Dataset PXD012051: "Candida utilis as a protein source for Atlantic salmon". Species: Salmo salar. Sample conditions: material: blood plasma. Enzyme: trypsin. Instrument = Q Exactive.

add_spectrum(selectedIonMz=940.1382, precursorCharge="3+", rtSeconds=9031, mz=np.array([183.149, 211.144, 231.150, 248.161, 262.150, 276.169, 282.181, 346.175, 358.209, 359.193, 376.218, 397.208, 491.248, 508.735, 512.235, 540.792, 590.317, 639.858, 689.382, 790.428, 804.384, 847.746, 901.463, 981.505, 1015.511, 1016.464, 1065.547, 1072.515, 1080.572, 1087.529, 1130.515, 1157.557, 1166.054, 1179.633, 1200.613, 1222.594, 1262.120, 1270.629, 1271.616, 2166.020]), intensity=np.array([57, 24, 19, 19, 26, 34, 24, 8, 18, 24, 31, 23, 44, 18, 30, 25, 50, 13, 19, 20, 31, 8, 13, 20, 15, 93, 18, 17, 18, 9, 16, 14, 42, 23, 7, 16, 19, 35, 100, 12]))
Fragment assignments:
| m/z | ion |
|---|---|
| 262.150 | y2 +SR |
| 804.384 | y8 |
| 1016.464 | y10 +PD |
| 508.735 | y10++ |
| 981.505 | b9 |
| 1080.572 | b10 +V |
| 1179.633 | b11 +V |
| 282.181 | int PLA |
Peptide candidates:
1. MPELTPLAQVVVYTM(ox)LPDGEAVADSR, possible, 60%
2. something unlisted, possible, 40%